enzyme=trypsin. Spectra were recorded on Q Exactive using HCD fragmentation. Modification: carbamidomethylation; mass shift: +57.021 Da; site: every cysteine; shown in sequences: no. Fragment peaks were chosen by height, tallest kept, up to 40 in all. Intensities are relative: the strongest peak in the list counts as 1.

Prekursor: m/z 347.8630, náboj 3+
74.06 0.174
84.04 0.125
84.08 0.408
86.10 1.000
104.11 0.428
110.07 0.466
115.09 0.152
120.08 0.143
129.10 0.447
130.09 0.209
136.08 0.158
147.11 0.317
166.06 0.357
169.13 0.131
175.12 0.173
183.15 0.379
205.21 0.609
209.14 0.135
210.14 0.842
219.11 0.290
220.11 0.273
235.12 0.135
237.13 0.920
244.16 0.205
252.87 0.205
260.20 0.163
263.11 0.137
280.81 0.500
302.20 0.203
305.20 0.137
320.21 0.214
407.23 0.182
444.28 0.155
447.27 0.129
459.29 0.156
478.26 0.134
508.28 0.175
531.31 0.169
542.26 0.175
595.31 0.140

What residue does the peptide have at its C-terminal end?
Lysine, K.

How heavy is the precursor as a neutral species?
The expression (m/z − 1.00728) × 3 evaluates to 1040.567 Da.

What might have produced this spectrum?
1) VHPISTM(ox)IK, firm

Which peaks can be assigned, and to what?
147.11 y1, 74.06 y1^2, 260.20 y2, 407.23 y3, 508.28 y4, 595.31 y5, 237.13 b2, 447.27 b4, 129.10 y1-18, 130.09 y1-17, 444.28 y4-64, 531.31 y5-64, 209.14 a2, 84.08 Imm-K-17, 86.10 Imm-L/I, 110.07 Imm-H

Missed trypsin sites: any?
There are none.

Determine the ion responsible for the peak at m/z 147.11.
At m/z 147.11 the ion is y1, which denotes the last residue (K), charge 1+.

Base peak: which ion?
The peak at m/z 86.10 is the ion Imm-L/I, which here means the immonium ion of leucine or isoleucine.